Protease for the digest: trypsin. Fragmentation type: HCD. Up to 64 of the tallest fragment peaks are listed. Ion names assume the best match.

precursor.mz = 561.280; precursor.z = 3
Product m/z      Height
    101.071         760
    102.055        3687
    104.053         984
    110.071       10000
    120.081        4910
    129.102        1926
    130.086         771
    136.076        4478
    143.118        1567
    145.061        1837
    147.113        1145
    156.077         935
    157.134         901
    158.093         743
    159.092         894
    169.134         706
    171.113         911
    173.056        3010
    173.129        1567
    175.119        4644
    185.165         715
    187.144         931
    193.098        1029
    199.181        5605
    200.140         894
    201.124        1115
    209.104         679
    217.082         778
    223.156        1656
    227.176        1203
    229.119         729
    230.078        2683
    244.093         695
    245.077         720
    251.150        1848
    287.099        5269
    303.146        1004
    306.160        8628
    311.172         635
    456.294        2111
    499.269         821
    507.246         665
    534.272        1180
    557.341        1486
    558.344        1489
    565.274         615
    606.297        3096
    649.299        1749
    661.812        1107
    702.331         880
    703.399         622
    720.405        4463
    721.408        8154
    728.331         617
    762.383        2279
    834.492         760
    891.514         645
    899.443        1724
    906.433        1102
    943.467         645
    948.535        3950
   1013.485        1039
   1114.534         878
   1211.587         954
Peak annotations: E immonium at 102.06, M immonium at 104.05, H immonium at 110.07, y(1)-NH3 at 158.09, y(1) at 175.12, a(2) at 199.18, b(2) at 227.18, y(2) at 306.16, y(8)^2 at 507.25, y(4) at 534.27, y(10)^2 at 606.30, y(5) at 649.30, y(11)-H2O^2 at 661.81, y(12)^2 at 728.33, y(6) at 762.38, y(7) at 899.44, y(8) at 1013.49, y(9) at 1114.53, y(10) at 1211.59
Candidates:
- LLDEPTNHLDLDMR (prob. 99%)
Explained intensity: 40%